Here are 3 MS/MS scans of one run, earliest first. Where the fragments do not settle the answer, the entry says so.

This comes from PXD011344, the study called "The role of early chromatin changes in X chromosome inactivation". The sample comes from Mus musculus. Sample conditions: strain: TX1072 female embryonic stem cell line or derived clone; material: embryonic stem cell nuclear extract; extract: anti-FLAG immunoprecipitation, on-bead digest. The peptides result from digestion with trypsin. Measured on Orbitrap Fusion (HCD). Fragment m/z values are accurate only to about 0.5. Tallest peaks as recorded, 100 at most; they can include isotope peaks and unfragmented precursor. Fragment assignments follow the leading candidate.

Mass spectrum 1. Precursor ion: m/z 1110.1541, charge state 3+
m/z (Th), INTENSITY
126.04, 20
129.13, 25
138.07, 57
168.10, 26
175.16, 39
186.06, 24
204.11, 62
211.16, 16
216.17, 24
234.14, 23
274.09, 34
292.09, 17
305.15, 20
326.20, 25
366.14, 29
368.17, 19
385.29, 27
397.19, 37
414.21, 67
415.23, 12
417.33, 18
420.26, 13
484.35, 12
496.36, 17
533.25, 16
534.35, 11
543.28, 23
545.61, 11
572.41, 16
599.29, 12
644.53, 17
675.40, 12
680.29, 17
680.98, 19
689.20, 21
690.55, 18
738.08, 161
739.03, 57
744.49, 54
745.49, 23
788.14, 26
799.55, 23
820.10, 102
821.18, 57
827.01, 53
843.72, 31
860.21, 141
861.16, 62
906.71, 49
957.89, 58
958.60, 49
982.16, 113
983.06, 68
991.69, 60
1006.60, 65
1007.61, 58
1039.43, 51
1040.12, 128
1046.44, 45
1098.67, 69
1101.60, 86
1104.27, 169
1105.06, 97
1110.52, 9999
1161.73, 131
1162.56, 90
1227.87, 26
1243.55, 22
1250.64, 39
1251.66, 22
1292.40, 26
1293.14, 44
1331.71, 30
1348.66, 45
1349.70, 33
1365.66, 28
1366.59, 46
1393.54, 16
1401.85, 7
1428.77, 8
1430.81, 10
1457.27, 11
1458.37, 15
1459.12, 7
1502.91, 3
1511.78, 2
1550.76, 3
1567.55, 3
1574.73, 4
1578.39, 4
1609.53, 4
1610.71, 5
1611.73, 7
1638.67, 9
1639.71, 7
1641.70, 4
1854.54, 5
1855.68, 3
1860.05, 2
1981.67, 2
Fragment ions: 175.16 y1 | 385.29 y3 | 484.35 y4 | 744.49 y6 | 843.72 y7 | 1006.60 y8 | 1250.64 y10 | 1365.66 y11 | 1609.53 y13 | 1393.54 y25^2 | 414.21 b4 | 543.28 b5 | 572.41 b12^2 | 680.29 b14^2 | 738.08 b15^2 | 860.21 b17^2 | 982.16 b19^2 | 1039.43 b20^2 | 1161.73 b22^2 | 1292.40 b24^2 | 368.17 y3-NH3 | 211.16 b2-NH3 | 397.19 b4-NH3 | 415.23 b4 isotope | 745.49 y6 isotope | 1251.66 y10 isotope | 1610.71 y13 isotope
Candidates:
* ARADEATAGGSRSEDEDEDDEDYVPYVPLR at M+1	about even

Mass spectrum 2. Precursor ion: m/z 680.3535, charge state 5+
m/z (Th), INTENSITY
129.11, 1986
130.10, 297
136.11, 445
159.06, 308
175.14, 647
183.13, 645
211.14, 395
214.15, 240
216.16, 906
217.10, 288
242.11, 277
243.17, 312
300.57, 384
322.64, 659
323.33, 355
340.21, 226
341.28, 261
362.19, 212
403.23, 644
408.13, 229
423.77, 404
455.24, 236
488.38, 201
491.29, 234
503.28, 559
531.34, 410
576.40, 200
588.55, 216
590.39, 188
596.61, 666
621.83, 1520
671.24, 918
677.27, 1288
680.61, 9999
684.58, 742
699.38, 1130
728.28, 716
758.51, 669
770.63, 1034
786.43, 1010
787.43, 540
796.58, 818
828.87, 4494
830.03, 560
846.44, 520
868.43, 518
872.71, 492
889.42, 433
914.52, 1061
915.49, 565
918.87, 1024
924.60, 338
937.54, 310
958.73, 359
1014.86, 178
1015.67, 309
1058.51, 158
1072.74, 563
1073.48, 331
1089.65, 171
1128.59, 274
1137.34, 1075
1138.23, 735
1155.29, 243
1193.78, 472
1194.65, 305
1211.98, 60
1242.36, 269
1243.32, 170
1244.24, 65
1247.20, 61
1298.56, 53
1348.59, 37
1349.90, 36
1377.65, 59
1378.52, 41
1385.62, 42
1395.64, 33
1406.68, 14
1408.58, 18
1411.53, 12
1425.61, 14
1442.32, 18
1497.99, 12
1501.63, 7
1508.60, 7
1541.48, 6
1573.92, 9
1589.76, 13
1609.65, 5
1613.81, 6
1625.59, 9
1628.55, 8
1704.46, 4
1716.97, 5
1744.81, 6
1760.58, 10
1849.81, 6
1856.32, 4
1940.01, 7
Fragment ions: 175.14 y1 | 403.23 y3 | 531.34 y4 | 322.64 y5^2 | 846.44 y7 | 423.77 y7^2 | 488.38 y8^2 | 596.61 y15^3 | 958.73 y16^2 | 1072.74 y18^2 | 1137.34 y19^2 | 1193.78 y20^2 | 1242.36 y21^2 | 828.87 y21^3 | 503.28 b5 | 300.57 b6^2 | 699.38 b7 | 786.43 b8 | 914.52 b9 | 1155.29 b21^2 | 770.63 b21^3 | 216.16 a2 | 787.43 b8 isotope | 915.49 b9 isotope
Candidates:
* SRGTTPVSKPLEDIEARPDMQLESDLKLDR at M+1	more likely than not
* SRGTTPVSKPLEDIEARPDMQ[Deamidated]LESDLKLDR	less likely
The 1 Da shift has two readings: isotope or deamidation.

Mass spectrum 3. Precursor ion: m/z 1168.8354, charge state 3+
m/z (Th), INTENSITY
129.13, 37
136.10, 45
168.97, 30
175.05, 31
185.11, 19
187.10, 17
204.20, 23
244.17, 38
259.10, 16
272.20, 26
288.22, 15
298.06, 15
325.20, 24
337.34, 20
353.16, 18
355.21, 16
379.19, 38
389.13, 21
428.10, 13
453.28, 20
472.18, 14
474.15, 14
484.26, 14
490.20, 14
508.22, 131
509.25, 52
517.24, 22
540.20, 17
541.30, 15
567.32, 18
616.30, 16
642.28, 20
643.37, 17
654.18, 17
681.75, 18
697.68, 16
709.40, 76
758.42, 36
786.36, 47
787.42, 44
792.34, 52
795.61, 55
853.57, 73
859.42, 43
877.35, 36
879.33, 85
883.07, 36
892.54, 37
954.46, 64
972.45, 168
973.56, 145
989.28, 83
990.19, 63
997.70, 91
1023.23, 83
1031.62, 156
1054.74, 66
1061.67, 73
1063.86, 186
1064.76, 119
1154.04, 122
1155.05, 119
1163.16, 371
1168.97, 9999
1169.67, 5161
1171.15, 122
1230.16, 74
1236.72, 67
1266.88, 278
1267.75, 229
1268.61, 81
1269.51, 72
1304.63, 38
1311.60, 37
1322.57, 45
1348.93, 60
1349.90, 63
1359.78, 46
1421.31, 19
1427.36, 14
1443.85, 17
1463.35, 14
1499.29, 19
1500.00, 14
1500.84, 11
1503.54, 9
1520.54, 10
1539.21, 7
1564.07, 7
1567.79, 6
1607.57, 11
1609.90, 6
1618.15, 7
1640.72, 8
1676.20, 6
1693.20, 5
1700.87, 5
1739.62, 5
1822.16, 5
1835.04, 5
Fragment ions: 175.05 y1 | 508.22 y4 | 786.36 y6 | 972.45 y8 | 859.42 y14^2 | 997.70 y16^2 | 1266.88 b22^2 | 1359.78 b24^2 | 490.20 y4-H2O | 954.46 y8-H2O | 136.10 Imm-Y | 509.25 y4 isotope
Candidates:
* TGYGGGFNERENVEYIEREESDGEYDEFGR at M+1	about even
* TGYGGGFNEREN[Deamidated]VEYIEREESDGEYDEFGR	less likely
The 1 Da shift has two readings: isotope or deamidation.